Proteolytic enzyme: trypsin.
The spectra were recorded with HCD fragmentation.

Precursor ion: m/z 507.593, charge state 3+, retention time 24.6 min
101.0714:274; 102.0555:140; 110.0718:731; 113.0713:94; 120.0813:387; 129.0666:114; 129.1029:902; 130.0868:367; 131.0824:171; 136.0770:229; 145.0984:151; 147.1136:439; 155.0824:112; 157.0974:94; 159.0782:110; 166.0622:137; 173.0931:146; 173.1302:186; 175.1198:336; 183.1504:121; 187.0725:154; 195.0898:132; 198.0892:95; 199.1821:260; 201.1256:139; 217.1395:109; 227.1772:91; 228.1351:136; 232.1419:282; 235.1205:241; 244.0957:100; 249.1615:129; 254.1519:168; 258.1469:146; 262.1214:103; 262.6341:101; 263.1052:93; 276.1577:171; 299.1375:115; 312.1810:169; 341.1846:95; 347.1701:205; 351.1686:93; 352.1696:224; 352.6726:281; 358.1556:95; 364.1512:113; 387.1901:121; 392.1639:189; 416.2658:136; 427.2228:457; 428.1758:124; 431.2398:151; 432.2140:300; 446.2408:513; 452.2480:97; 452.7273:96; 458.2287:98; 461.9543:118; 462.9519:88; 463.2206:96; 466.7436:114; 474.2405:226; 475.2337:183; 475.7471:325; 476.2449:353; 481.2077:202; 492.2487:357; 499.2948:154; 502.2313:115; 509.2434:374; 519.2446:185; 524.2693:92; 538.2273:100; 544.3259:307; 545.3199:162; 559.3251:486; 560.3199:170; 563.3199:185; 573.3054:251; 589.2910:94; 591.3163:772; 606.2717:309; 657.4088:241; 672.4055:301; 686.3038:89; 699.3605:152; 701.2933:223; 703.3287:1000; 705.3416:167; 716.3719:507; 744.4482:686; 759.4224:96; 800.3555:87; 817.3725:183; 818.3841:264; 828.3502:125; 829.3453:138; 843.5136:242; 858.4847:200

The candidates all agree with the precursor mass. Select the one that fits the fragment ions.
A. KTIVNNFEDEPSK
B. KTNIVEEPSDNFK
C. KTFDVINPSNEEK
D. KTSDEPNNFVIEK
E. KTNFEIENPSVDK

C (KTFDVINPSNEEK).

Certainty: confident
Ions assigned:
mz,ion
147.11,y1
276.16,y2
519.24,y4
606.27,y5
703.33,y6
352.17,y6^2
817.37,y7
492.25,b4
591.32,b5
129.10,y1-18
130.09,y1-17
258.15,y2-18
387.19,y3-18
686.30,y6-17
474.24,b4-18
573.31,b5-18
563.32,a5
299.14,NPS internal
364.15,TFD internal
463.22,TFDV internal
102.06,imm(E)
120.08,imm(F)
Likely also present: ATVSIIQQR (2+), giving b2 173.09, y1 175.12, y3 431.24, y4 544.33, y5 657.41, y7 843.51